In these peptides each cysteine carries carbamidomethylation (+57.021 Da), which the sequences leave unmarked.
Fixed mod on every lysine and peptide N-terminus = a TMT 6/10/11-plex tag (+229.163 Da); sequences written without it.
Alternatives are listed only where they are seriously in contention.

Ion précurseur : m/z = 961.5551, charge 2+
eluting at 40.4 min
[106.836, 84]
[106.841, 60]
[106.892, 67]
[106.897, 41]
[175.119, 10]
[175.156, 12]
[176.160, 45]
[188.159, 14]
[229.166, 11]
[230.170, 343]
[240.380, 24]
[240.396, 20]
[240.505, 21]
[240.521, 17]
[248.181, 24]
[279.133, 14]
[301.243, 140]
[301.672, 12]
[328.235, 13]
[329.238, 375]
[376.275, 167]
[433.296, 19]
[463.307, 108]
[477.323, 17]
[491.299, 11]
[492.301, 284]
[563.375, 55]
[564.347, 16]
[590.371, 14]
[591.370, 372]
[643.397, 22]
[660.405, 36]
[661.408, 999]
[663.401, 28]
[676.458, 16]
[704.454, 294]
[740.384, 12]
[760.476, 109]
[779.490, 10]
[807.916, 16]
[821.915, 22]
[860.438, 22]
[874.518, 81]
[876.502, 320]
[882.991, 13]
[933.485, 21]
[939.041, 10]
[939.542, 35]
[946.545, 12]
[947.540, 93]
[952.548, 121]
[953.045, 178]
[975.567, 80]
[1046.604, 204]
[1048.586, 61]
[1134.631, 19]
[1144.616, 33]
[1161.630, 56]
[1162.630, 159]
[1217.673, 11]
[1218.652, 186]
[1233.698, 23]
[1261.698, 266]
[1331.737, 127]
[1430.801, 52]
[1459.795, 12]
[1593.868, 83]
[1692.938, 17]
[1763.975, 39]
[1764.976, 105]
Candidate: VYVLGDATNVPTSK [0.99]
Modified residues: only the fixed ones | Monoisotopic mass: 1921.0926 Da | Cleavages seen: 12 of 13 | Source protein: NAD(P)/FAD-dependent oxidoreductase (DQK91_13315, A0A6P1ZG25) | Location: 283-296
Fragment annotation:
y1 376.275
y2 463.307
y4 661.408
y5 760.476
y6 874.518
y7 975.567
y8 1046.604
y9 1161.630
y10 1218.652
y11 1331.737
y12 1430.801
y13 1593.868
b1 329.238
b2 492.301
b3 591.370
b4 704.454
b6 876.502
b7 947.540
b8 1048.586
b9 1162.630
b10 1261.698
b12 1459.795
y4-H2O 643.397
b9-H2O 1144.616
a1 301.243
a3 563.375
a4 676.458
a9 1134.631
a10 1233.698
precursor-H2O++ 952.548
precursor-NH3++ 953.045
cleaved tag 230.170

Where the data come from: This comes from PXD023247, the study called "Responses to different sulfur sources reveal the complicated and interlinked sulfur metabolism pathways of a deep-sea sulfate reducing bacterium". In terms of species, the sample is from Oceanidesulfovibrio marinus. Sample details: run type: fraction series; strain: CS1; material: cells. The proteins were cleaved with trypsin. The peptide ions were fragmented by HCD; the mass spectrometer was Q Exactive Plus.